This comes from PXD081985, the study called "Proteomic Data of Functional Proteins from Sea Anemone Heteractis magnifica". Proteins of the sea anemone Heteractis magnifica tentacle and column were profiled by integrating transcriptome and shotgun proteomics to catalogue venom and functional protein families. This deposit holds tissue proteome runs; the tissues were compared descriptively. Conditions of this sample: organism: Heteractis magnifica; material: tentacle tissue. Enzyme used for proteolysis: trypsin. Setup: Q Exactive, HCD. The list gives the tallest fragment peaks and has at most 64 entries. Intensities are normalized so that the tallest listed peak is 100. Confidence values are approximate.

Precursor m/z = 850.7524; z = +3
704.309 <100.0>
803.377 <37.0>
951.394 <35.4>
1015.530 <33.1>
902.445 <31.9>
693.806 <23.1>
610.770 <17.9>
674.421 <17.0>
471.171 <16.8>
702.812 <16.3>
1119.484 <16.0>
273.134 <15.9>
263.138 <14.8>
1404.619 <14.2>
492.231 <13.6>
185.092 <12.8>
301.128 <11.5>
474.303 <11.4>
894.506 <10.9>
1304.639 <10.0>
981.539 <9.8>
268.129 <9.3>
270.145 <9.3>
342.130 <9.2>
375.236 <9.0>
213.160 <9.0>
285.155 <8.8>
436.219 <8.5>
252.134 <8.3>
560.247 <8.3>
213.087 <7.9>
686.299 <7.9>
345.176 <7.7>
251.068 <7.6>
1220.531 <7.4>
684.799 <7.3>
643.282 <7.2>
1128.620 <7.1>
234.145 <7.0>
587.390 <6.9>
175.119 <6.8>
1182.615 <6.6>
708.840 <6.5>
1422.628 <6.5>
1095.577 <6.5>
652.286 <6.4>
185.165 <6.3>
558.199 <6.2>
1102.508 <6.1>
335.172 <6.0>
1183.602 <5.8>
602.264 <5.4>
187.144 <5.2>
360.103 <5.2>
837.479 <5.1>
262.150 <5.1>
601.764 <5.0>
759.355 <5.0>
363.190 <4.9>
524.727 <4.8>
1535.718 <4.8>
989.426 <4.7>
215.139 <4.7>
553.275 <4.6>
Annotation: 185.092 [internal PD-CO]; 185.165 [internal IV-CO]; 187.144 [internal TI-CO]; 213.087 [internal PD]; 213.160 [internal IV]; 215.139 [internal TI]; 234.145 [y2+]; 252.134 [internal PAT-H2O]; 270.145 [internal PAT]; 273.134 [a2+]; 301.128 [b2+]; 342.130 [internal PDE]; 345.176 [y3-H2O+]; 363.190 [y3+]; 471.171 [internal PDEE]; 492.231 [y4+]; 524.727 [b8++]; 560.247 [b9++]; 601.764 [b10-H2O++]; 602.264 [b10-H2O++ isotope]; 610.770 [b10++]; 652.286 [b11-H2O++]; 686.299 [y6-H2O+]; 702.812 [b12-H2O++]; 704.309 [y6+]; 759.355 [b13-H2O++]; 803.377 [y7+]; 902.445 [y8+]; 951.394 [b7+]; 1015.530 [y9+]; 1119.484 [b9+]; 1128.620 [y10+]; 1220.531 [b10+]; 1404.619 [b12-H2O+]; 1422.628 [b12+]; 1535.718 [b13+]
Candidates, best first: {"NWSDRYEPATTTIIVVPDEESK": "confident, 99%"}
Calculated monoisotopic mass: 2549.2286 Da
Explained intensity: 69%
Bonds covered: 13 of 21
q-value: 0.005
Precursor neutral mass: 2549.235 Da
Order not shown by the fragments: N1-W2, S3-E7, P17-D18, S21-K22